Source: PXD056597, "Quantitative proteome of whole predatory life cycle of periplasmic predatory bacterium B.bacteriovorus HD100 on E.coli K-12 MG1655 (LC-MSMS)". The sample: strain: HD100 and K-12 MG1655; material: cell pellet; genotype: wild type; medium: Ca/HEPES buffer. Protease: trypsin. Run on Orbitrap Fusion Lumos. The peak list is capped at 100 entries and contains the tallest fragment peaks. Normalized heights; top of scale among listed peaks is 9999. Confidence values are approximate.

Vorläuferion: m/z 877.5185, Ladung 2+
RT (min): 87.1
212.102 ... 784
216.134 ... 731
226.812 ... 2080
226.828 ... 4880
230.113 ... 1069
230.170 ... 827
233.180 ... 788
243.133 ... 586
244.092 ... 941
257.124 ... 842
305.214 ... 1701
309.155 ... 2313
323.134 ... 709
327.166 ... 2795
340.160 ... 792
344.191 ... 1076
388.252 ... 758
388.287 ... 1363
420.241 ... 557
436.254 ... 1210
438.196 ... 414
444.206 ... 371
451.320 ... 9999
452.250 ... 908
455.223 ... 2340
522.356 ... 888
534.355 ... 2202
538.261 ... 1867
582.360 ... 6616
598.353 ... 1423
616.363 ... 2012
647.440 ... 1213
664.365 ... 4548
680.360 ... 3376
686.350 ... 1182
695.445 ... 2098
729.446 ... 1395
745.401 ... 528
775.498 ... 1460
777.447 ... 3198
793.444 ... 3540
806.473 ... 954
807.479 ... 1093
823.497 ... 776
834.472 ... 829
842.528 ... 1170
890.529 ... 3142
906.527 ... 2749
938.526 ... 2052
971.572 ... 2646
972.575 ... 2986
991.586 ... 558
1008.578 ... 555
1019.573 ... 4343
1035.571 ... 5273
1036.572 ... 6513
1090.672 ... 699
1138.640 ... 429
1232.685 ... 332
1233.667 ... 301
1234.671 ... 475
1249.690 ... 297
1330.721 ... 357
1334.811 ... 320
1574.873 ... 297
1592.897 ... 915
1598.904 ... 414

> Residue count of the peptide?
Residues: 11.

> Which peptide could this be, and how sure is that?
{"[+304.2071]-DMIGILEGVAK[+304.2071]": "good"}

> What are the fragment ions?
451.32 (y1); 522.36 (y2); 807.48 (y5); 1090.67 (y8); 1334.81 (y10); 420.24 (b1); 664.37 (b3); 834.47 (b5); 1232.69 (b9); 806.47 (a5); 305.21 (intact tag)
Probable second peptide in the scan: [+304.2071]-M[+15.9949]LDILEPTQQTVDQLMK[+304.2071]/3 at m/z 876.48, with 582.36 (y2); 680.36 (b3); 695.45 (y3); 793.44 (b4); 823.50 (y4); 906.53 (b5); 938.53 (y5); 1035.57 (b6); 1138.64 (y7); 1233.67 (b8)